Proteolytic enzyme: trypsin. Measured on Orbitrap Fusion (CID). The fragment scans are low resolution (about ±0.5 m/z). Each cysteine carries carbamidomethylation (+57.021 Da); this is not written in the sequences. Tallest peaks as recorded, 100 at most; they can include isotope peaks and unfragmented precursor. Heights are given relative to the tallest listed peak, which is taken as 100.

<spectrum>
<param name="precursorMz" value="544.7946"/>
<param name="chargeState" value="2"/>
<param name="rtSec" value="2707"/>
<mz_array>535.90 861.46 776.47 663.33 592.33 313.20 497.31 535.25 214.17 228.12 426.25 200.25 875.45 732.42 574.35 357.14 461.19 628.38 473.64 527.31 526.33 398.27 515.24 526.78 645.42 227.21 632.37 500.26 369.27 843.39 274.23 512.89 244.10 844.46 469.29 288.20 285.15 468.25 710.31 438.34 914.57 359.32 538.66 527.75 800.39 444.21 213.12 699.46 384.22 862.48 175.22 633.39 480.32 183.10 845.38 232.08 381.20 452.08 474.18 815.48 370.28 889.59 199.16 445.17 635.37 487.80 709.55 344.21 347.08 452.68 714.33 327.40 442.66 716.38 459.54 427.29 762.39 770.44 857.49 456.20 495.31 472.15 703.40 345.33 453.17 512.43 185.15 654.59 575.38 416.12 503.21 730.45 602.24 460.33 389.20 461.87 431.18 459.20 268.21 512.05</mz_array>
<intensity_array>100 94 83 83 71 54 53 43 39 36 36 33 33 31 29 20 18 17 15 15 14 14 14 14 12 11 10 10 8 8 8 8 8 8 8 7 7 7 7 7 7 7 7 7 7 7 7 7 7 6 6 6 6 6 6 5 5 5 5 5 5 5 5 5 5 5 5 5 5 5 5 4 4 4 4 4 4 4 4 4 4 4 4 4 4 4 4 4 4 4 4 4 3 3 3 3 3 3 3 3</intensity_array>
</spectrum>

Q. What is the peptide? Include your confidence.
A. VNVIAGCTVR
Est. probability: 99%

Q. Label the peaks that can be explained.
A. [(175.22, "y1"), (214.17, "b2"), (274.23, "y2"), (285.15, "a3"), (313.20, "b3"), (357.14, "y3-H2O"), (398.27, "a4"), (426.25, "b4"), (427.29, "b4 M+1"), (480.32, "b5-NH3"), (497.31, "b5"), (526.33, "a6"), (535.25, "y4"), (535.90, "precursor-H2O^2+"), (574.35, "y5-H2O"), (575.38, "y5-H2O M+1"), (592.33, "y5"), (645.42, "y6-H2O"), (663.33, "y6"), (714.33, "b7"), (776.47, "y7"), (815.48, "b8"), (857.49, "y8-H2O"), (875.45, "y8"), (914.57, "b9")]

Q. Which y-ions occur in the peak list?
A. y1, y2, y4, y5, y6, y7 and y8.

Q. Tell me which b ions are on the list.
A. b2, b3, b4, b5, b7, b8 and b9.